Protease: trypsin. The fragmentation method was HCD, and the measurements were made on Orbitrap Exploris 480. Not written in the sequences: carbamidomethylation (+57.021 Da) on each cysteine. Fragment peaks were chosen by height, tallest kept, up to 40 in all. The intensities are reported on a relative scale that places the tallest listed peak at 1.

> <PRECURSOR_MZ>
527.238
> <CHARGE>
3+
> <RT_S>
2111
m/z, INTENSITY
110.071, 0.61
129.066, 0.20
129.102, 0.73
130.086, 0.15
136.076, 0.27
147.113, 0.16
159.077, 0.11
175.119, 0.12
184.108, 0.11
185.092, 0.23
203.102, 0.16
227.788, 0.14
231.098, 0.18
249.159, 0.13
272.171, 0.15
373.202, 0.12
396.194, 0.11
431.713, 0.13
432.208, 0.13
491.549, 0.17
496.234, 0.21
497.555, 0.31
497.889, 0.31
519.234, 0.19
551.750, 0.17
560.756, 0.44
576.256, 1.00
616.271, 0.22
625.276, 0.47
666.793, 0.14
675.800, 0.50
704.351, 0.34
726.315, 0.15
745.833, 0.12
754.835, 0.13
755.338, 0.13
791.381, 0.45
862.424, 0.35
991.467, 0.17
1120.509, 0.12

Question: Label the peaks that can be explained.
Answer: 129.07 b2, 159.08 internal GT, 175.12 y1, 185.09 internal TT-H2O, 203.10 internal TT, 231.10 internal TE, 272.17 y2, 396.19 y7++, 431.71 y8++, 496.23 y9++, 519.23 y4, 551.75 y10-H2O++, 560.76 y10++, 576.26 y5, 616.27 y11-H2O++, 625.28 y11++, 666.79 y12-H2O++, 675.80 y12++, 704.35 y6, 745.83 y14-H2O++, 754.84 y14++, 755.34 y14++ isotope, 791.38 y7, 862.42 y8, 991.47 y9, 1120.51 y10

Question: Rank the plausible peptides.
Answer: AGTTEEEASKGSCPR (firm)

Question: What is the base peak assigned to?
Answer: The ion observed at m/z 576.256 is y5. It represents the last 5 residues (GSCPR), charge 1+.

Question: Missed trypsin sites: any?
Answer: 1, namely after K10.

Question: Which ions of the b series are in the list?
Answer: b2.

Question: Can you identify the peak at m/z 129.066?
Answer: The peak at m/z 129.066 is b2: the first 2 residues (AG), charge 1+.